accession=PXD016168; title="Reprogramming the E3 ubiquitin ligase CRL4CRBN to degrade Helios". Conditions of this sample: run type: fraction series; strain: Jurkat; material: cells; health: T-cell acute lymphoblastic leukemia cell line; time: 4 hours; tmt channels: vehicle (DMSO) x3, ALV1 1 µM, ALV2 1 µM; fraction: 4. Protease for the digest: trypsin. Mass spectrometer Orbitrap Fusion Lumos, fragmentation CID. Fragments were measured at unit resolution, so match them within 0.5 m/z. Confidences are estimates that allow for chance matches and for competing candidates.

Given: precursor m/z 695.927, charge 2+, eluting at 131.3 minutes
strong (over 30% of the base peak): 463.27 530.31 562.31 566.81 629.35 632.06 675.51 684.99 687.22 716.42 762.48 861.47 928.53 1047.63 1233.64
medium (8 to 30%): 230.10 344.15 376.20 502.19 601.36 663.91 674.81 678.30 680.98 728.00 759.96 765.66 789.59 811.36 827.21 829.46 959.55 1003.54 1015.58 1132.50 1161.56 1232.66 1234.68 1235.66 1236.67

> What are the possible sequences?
{"(+229.16)-NWVSLVSK(+229.16)": "99%"}

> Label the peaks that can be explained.
* 376.20 = y1 +K(+229.16)
* 463.27 = y2 +S
* 562.31 = y3 +V
* 675.51 = y4 +L
* 762.48 = y5 +S
* 861.47 = y6 +V
* 1047.63 = y7 +W
* 344.15 = b1 +(+229.16)-N
* 530.31 = b2 +W
* 629.35 = b3 +V
* 716.42 = b4 +S
* 829.46 = b5 +L
* 928.53 = b6 +V
* 1015.58 = b7 +S
* 811.36 = b5-H2O
* 502.19 = a2
* 601.36 = a3
* 687.22 = precursor-H2O 2+

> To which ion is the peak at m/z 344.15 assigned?
m/z 344.15 represents b1, namely the first residue (N), charge 1+.

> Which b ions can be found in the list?
b1, b2, b3, b4, b5, b6 and b7.

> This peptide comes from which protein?
Pre-mRNA-splicing factor SPF27 (BCAS2, O75934), residues 184 to 191.

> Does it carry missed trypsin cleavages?
No site was missed.